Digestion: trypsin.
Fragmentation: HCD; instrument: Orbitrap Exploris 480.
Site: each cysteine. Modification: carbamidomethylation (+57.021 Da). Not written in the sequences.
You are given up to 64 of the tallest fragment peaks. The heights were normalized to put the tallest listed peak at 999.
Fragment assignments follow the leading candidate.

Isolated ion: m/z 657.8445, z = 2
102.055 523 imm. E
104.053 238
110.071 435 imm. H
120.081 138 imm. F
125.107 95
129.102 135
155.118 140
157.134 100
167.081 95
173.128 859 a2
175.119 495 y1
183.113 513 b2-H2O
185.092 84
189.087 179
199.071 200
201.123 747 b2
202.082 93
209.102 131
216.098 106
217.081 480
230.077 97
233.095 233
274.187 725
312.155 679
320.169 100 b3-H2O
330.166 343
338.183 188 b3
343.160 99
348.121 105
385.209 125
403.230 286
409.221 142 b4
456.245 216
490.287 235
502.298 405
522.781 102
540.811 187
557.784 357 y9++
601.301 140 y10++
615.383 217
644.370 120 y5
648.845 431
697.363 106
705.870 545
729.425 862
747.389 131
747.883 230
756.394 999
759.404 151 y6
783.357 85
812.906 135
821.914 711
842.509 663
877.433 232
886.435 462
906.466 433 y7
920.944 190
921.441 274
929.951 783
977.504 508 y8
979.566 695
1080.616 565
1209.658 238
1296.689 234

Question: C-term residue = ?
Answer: Arginine, i.e. R.

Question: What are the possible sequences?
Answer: LSHAFDELLNR
Reliability: 99%
Further peaks fit a co-eluting peptide: LSEMTNSETHLNIVEVR (3+, m/z 658.00): 274.187 is y2 | 330.166 is b3 | 403.230 is y3 | 502.298 is y4 | 615.383 is y5 | 729.425 is y6 | 842.509 is y7 | 979.566 is y8 | 1080.616 is y9 | 1209.658 is y10 | 1296.689 is y11